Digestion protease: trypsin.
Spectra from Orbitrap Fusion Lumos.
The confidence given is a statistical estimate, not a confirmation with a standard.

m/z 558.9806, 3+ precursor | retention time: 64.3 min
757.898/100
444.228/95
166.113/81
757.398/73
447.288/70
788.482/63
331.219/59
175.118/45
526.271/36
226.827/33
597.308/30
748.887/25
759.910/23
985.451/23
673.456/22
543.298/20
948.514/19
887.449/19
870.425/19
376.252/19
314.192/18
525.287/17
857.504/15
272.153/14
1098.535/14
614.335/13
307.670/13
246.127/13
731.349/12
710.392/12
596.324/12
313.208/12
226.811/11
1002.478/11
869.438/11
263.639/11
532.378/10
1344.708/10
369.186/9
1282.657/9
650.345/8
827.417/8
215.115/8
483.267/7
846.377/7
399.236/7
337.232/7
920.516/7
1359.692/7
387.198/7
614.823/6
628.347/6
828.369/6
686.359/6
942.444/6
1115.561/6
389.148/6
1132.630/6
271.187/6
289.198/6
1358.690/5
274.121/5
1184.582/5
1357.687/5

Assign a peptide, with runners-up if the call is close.
[TMTpro]-AALIDC[Carbamidomethyl]LAPDRR
Reliability: firm

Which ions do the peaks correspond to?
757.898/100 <?>
444.228/95 <y7(2+)>
166.113/81 <y2(2+)>
757.398/73 <?>
447.288/70 <b2>
788.482/63 <b5>
331.219/59 <y2>
175.118/45 <y1>
526.271/36 <y4-NH3>
226.827/33 <?>
597.308/30 <y5-NH3>
748.887/25 <?>
759.910/23 <?>
985.451/23 <y8-NH3>
673.456/22 <b4>
543.298/20 <y4>
948.514/19 <b6>
887.449/19 <y7>
870.425/19 <y7-NH3>
376.252/19 <b1>
314.192/18 <y2-NH3>
525.287/17 <y4-H2O>
857.504/15 <?>
272.153/14 <y4(2+)>
1098.535/14 <y9-NH3>
614.335/13 <y5>
307.670/13 <y5(2+)>
246.127/13 <internal-C[Carbamidomethyl]L-CO>
731.349/12 <?>
710.392/12 <y6-NH3>
596.324/12 <y5-H2O>
313.208/12 <y2-H2O>
226.811/11 <?>
1002.478/11 <y8>
869.438/11 <y7-H2O>
263.639/11 <y4-NH3(2+)>
532.378/10 <a3>
1344.708/10 <b10>
369.186/9 <internal-PDR>
1282.657/9 <y11-NH3>
650.345/8 <y11(2+)>
827.417/8 <?>
215.115/8 <y3-NH3(2+)>
483.267/7 <?>
846.377/7 <?>
399.236/7 <?>
337.232/7 <?>
920.516/7 <a6>
1359.692/7 <?>
387.198/7 <?>
614.823/6 <y10(2+)>
628.347/6 <?>
828.369/6 <?>
686.359/6 <?>
942.444/6 <?>
1115.561/6 <y9>
389.148/6 <internal-IDC[Carbamidomethyl]>
1132.630/6 <b8>
271.187/6 <?>
289.198/6 <?>
1358.690/5 <?>
274.121/5 <internal-C[Carbamidomethyl]L>
1184.582/5 <?>
1357.687/5 <?>

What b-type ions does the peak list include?
b1, b2, b4, b5, b6, b8 and b10.